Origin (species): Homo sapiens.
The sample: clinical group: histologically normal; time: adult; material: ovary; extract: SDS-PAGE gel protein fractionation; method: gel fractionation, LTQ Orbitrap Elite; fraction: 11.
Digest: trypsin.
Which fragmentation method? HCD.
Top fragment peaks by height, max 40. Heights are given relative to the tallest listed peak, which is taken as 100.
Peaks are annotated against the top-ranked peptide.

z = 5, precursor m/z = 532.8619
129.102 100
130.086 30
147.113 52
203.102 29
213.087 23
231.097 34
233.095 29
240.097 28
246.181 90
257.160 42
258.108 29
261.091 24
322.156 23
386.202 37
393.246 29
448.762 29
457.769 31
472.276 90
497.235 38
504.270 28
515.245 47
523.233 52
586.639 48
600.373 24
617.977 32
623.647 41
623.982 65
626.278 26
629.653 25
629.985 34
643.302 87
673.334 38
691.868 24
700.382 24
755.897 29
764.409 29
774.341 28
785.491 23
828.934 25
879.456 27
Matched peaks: y1 147.113 | y2 246.181 | y4 472.276 | y5 600.373 | y7 785.491 | y7^2+ 393.246 | y8^2+ 457.769 | y12^2+ 700.382 | y13^2+ 764.409 | y14^2+ 828.934 | y15^2+ 879.456 | y15^3+ 586.639 | y16^3+ 629.653 | y17^3+ 673.334 | b2 257.160 | b3 386.202 | b4 515.245 | b5 643.302 | b5^2+ 322.156 | b6 774.341 | y1-H2O 129.102 | y1-NH3 130.086 | y8-H2O^2+ 448.762 | y12-NH3^2+ 691.868 | y13-NH3^2+ 755.897 | b4-H2O 497.235 | b5-NH3 626.278 | internal ET-CO 203.102 | internal ET-H2O 213.087 | internal ET 231.097 | internal ME-CO 233.095 | internal QE-H2O 240.097 | internal QE 258.108 | internal ME 261.091 | y16^3+ isotope 629.985
Sequence: KQEEQMETEQQNKDEGKKPEVK (prob. 99%)
Mods: none | Molecular formula: C109H182N32O43S | Precursor error: -1.1 ppm | Share of listed intensity explained: 86% | Organism: Homo sapiens | Measured neutral mass: 2659.273 Da | Order not shown by the fragments: K1-Q2, Q11-D14, G16-K17, P19-E20